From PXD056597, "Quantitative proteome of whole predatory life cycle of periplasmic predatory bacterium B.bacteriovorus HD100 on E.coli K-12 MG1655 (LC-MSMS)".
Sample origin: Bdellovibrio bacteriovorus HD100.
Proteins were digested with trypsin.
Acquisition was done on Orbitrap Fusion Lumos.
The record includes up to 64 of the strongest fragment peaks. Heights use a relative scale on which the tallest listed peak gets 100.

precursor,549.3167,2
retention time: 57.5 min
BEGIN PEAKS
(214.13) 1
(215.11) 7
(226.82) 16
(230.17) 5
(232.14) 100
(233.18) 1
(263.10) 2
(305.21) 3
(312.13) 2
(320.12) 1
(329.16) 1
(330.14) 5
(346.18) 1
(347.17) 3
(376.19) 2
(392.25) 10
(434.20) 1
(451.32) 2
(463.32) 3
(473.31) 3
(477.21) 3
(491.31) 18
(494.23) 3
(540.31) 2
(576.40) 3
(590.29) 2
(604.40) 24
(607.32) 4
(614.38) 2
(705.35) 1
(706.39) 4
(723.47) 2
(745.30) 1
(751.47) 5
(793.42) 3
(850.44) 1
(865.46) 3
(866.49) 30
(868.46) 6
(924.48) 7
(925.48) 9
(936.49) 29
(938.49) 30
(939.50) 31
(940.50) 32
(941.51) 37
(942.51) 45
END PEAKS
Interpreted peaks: y2 232.14; y3 347.17; y4 494.23; y5 607.32; y6 706.39; b1 392.25; b2 491.31; b3 604.40; b4 751.47; b5 866.49; y2-H2O 214.13; y2-NH3 215.11; y3-H2O 329.16; y3-NH3 330.14; y4-NH3 477.21; y5-NH3 590.29; b2-H2O 473.31; a2 463.32; a3 576.40; a4 723.47; parent-H2O++ 540.31; int. FD 263.10; int. FDG 320.12; int. LFD 376.19; whole tag 305.21
Interpretation: (+304.21)-SVLFDGR, very high
Mass error: -1.2 ppm; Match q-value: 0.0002; Protein: DNA-directed RNA polymerase subunit beta (rpoB, Q6MJ09); Position in protein: 1247-1253; Organism: Bdellovibrio bacteriovorus; Observed mass: 1096.619 Da; Residues whose order the peaks leave open: G6-R7